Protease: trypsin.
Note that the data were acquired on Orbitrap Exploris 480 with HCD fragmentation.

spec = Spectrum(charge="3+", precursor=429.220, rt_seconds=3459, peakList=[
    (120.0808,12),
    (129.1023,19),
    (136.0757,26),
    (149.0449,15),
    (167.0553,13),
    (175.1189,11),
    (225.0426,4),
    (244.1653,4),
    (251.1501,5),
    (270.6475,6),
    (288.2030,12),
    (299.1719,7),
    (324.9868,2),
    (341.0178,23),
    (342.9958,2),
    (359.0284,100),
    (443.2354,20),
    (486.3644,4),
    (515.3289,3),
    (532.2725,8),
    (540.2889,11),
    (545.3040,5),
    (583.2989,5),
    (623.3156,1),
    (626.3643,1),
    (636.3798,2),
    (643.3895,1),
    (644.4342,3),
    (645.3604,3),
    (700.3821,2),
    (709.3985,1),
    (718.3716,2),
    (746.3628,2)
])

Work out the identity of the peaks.
175.1189 -> y1; 443.2354 -> y4; 540.2889 -> y5; 270.6475 -> y5^2; 251.1501 -> b2; 583.2989 -> b5; 746.3628 -> b6; 718.3716 -> a6; 120.0808 -> imm(F); 136.0757 -> imm(Y)

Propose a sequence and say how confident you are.
LHGFQYPPGNR
How sure: 99%